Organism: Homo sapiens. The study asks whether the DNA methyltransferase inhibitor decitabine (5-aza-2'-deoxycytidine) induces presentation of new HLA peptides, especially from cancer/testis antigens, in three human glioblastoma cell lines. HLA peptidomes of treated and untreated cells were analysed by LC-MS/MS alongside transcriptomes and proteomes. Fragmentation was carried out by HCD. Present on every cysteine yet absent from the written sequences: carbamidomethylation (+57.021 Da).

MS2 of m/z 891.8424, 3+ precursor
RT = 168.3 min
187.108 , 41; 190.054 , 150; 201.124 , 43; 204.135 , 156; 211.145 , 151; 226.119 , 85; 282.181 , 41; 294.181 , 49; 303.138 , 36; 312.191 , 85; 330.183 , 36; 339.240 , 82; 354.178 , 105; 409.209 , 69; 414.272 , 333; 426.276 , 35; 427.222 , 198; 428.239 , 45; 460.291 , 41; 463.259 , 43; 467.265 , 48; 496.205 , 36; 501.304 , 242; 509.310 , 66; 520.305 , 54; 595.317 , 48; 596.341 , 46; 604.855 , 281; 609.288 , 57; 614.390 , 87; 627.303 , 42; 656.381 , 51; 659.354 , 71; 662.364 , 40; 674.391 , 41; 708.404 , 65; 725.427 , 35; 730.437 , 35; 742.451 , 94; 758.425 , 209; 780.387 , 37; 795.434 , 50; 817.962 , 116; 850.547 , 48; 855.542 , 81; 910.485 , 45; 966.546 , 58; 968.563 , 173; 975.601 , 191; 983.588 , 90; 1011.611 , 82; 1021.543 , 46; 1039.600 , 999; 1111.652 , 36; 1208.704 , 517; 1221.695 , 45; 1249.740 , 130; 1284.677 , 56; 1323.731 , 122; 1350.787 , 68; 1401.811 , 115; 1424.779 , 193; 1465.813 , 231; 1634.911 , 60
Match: (+42.01)-M(+15.99)LSLRVPLAPITDPQQLQLSPLKG
Probability: 99%
Bond coverage: 17 of 23; Protein: Ribonucleoside-diphosphate reductase subunit M2 (RRM2, P31350); Protein positions: 1-24; Observed mass: 2672.505 Da
Labelled peaks: 204.135 [y2 +KG], 414.272 [y4 +PL], 501.304 [y5 +S], 614.390 [y6 +L], 742.451 [y7 +Q], 983.588 [y9 +QL], 1111.652 [y10 +Q], 1208.704 [y11 +P], 604.855 [y11++], 1323.731 [y12 +D], 662.364 [y12++], 1424.779 [y13 +T], 1634.911 [y15 +PI], 817.962 [y15++], 190.054 [b1 +(+42.01)-M(+15.99)], 303.138 [b2 +L], 659.354 [b5 +SLR], 330.183 [b5++], 758.425 [b6 +V], 428.239 [b7++ +P], 968.563 [b8 +L], 1039.600 [b9 +A], 520.305 [b9++], 1249.740 [b11 +PI], 1350.787 [b12 +T], 1465.813 [b13 +D], 966.546 [b17++], 187.108 [y2-NH3], 725.427 [y7-NH3], 596.341 [y11-NH3++], 975.601 [b9-CH4SO], 1401.811 [b13-CH4SO], 1011.611 [a9], 201.124 [int(LS)], 211.145 [int(PL)], 226.119 [int(PQ)], 282.181 [int(PLA)], 294.181 [int(PIT-H2O)], 312.191 [int(PIT)], 339.240 [int(PLK)], 354.178 [int(PQQ)], 426.276 [int(SPLK)], 427.222 [int(PITD)], 467.265 [int(PQQL)], 595.317 [int(PQQLQ)], 708.404 [int(PQQLQL)]